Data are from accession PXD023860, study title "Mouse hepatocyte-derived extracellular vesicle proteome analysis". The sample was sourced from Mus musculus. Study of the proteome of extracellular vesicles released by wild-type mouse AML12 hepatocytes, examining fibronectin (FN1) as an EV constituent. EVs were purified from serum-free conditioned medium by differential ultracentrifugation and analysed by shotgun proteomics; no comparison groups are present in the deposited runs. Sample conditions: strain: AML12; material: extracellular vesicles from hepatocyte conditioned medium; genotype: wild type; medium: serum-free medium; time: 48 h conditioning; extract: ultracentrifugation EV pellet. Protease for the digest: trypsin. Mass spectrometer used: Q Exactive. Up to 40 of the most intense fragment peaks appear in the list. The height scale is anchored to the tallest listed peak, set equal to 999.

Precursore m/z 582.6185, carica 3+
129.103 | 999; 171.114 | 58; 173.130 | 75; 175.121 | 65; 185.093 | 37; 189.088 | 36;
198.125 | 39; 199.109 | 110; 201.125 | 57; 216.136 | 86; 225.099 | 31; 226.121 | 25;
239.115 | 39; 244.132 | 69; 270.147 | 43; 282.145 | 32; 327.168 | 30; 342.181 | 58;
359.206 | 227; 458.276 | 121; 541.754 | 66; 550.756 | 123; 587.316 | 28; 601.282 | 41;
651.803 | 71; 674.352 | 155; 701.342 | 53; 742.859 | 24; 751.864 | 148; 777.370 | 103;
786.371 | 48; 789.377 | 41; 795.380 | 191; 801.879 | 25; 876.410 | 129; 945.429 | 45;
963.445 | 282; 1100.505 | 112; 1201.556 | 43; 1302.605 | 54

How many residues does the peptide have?
Peptide length = 16 residues.

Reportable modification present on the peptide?
Yes, the peptide has carbamidomethylation on the N-terminus.

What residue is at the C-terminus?
R, arginine.

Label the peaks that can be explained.
y1 (175.12), y3 (359.21), y4 (458.28), y5 (587.32), y6 (674.35), y7 (789.38), y8 (876.41), y9 (963.45), y10 (1100.51), y10++ (550.76), y11 (1201.56), y11++ (601.28), y12 (1302.61), y12++ (651.80), y13++ (701.34), y14++ (751.86), y15++ (795.38), b2 (244.13), b14++ (742.86), b15++ (786.37), y3-NH3 (342.18), y9-H2O (945.43), y10-H2O++ (541.75), b2-H2O (226.12), b3-H2O (327.17), b15-H2O++ (777.37), a1 (129.10), a2 (216.14), int(TV-CO) (173.13), int(PS) (185.09), int(ST) (189.09), int(TV) (201.13), int(HS) (225.10), int(TH) (239.12)

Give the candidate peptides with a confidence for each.
[Carbamidomethyl]-VSTVTTHSSDSEVPSR, 85%; alternatively something else, 15%